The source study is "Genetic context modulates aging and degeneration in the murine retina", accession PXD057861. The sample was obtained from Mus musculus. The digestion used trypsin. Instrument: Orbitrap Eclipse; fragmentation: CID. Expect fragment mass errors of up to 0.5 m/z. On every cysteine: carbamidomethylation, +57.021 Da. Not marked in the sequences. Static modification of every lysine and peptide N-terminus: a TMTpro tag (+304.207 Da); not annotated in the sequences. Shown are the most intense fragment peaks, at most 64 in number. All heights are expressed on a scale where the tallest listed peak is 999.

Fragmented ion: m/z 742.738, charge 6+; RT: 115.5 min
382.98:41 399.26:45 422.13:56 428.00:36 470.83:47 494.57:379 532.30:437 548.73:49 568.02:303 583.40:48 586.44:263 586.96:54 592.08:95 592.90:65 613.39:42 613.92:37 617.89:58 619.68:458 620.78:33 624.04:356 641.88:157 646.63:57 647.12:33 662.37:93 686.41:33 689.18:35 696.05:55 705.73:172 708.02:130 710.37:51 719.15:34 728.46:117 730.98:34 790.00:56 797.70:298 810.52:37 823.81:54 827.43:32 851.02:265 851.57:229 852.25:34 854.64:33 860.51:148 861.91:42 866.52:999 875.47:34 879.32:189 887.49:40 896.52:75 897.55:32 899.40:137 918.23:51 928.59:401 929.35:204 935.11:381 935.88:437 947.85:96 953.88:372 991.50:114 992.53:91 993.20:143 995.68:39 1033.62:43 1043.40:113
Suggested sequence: KGSITSVQAIYVPADDLTDPAPATTFAHLDATTVLSR (confidence 90%)
PTMs: only the fixed ones
Intensity explained: 45%
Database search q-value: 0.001
Precursor neutral mass: 4450.384 Da
Stretches of unproven order: K1-S6, P13-L17, P20-A21, P22-R37
Fragment matches:
382.98 41 unknown
399.26 45 unknown
422.13 56 unknown
428.00 36 unknown
470.83 47 unknown
494.57 379 unknown
532.30 437 unknown
548.73 49 unknown
568.02 303 unknown
583.40 48 unknown
586.44 263 unknown
586.96 54 unknown
592.08 95 b6++
592.90 65 unknown
613.39 42 unknown
613.92 37 unknown
617.89 58 unknown
619.68 458 unknown
620.78 33 unknown
624.04 356 y18+++
641.88 157 b7++
646.63 57 unknown
647.12 33 unknown
662.37 93 y19+++
686.41 33 unknown
689.18 35 unknown
696.05 55 unknown
705.73 172 b8++
708.02 130 unknown
710.37 51 unknown
719.15 34 unknown
728.46 117 unknown
730.98 34 unknown
790.00 56 unknown
797.70 298 b10++
810.52 37 unknown
823.81 54 unknown
827.43 32 unknown
851.02 265 y16++
851.57 229 unknown
852.25 34 unknown
854.64 33 unknown
860.51 148 unknown
861.91 42 unknown
866.52 999 y25+++
875.47 34 unknown
879.32 189 b11++
887.49 40 unknown
896.52 75 unknown
897.55 32 unknown
899.40 137 y26+++
918.23 51 unknown
928.59 401 b12++
929.35 204 unknown
935.11 381 y18++
935.88 437 unknown
947.85 96 unknown
953.88 372 y27+++
991.50 114 y28+++
992.53 91 unknown
993.20 143 unknown
995.68 39 unknown
1033.62 43 unknown
1043.40 113 y20++